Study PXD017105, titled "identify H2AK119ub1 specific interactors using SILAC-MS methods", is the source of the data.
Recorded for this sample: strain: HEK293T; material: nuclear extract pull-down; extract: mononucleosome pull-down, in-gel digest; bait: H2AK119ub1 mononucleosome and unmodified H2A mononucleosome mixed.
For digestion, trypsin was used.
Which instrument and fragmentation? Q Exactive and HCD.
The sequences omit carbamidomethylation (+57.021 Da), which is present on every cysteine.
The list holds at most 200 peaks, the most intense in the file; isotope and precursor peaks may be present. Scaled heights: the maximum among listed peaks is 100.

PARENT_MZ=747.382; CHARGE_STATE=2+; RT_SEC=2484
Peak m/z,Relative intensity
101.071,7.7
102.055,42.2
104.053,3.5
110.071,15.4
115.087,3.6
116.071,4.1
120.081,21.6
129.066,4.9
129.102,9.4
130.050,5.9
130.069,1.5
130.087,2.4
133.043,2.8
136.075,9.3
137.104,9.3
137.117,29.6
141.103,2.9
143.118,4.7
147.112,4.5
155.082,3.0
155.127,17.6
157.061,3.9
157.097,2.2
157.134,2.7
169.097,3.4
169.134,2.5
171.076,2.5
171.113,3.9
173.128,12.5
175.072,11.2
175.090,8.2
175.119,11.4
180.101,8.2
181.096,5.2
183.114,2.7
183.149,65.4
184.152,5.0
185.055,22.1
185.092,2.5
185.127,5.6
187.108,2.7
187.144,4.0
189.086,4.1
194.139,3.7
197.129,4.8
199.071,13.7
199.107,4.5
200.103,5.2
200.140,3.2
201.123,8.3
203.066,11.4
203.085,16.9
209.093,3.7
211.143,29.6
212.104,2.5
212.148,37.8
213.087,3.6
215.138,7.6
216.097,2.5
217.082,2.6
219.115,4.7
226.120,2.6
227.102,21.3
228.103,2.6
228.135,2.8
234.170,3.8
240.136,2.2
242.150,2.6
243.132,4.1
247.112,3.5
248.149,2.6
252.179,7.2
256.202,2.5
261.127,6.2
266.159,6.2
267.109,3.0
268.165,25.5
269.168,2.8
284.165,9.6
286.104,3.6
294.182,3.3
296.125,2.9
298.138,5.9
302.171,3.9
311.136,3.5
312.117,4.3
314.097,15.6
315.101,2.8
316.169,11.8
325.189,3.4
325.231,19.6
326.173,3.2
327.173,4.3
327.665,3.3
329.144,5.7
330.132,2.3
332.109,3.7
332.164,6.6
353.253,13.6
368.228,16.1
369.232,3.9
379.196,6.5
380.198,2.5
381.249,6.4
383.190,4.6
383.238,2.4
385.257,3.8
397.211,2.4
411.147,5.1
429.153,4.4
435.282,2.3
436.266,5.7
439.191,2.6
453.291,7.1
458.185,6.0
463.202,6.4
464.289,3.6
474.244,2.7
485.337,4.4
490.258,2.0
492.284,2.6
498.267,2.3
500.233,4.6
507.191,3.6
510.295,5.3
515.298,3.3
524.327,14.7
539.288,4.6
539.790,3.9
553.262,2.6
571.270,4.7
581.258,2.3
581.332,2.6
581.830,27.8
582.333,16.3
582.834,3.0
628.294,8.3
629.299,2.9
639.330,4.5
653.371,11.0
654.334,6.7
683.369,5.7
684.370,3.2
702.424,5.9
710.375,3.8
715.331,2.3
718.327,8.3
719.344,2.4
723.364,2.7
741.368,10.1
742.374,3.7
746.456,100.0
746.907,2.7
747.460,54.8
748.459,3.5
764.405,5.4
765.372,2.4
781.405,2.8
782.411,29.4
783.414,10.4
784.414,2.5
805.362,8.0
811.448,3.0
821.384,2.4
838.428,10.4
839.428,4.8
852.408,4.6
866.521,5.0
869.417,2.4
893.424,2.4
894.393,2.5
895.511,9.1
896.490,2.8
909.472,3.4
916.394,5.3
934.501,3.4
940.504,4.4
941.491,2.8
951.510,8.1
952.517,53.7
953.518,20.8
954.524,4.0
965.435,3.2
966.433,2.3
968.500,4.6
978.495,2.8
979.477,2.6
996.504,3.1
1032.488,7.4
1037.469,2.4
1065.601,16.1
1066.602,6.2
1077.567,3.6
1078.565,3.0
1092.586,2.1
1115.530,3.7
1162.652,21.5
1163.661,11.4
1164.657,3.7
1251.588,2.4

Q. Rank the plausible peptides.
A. DSEPLGIEEAQIGK(+8)
ID confidence: 99%

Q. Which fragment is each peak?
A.
m/z 101.071: imm. Q
m/z 102.055: imm. E
m/z 137.117: y1-H2O
m/z 155.127: y1
m/z 175.072: a2
m/z 185.055: b2-H2O
m/z 194.139: y2-H2O
m/z 203.066: b2
m/z 212.148: y2
m/z 268.165: int(PLG)
m/z 269.168: int(PLG) M+1
m/z 311.136: int(EAQ-H2O)
m/z 312.117: int(EEA-H2O)
m/z 314.097: b3-H2O
m/z 315.101: b3-H2O M+1
m/z 325.231: y3
m/z 329.144: int(EAQ)
m/z 330.132: int(EEA)
m/z 332.109: b3
m/z 381.249: int(PLGI)
m/z 397.211: int(EPLG)
m/z 411.147: b4-H2O
m/z 435.282: y4-H2O
m/z 436.266: y4-NH3
m/z 453.291: y4
m/z 458.185: int(EEAQ)
m/z 510.295: int(PLGIE)
m/z 524.327: y5
m/z 581.258: b6-H2O
m/z 581.830: y11++
m/z 582.333: y11++ M+1
m/z 582.834: y11++ M+2
m/z 639.330: int(PLGIEE)
m/z 653.371: y6
m/z 764.405: y7-H2O
m/z 782.411: y7
m/z 783.414: y7 M+1
m/z 784.414: y7 M+2
m/z 934.501: y9-H2O
m/z 952.517: y9
m/z 953.518: y9 M+1
m/z 954.524: y9 M+2
m/z 1065.601: y10
m/z 1066.602: y10 M+1
m/z 1162.652: y11
m/z 1163.661: y11 M+1
m/z 1164.657: y11 M+2

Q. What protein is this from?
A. DNA-directed RNA polymerase I subunit RPA1 (POLR1A, O95602), residues 239 to 252.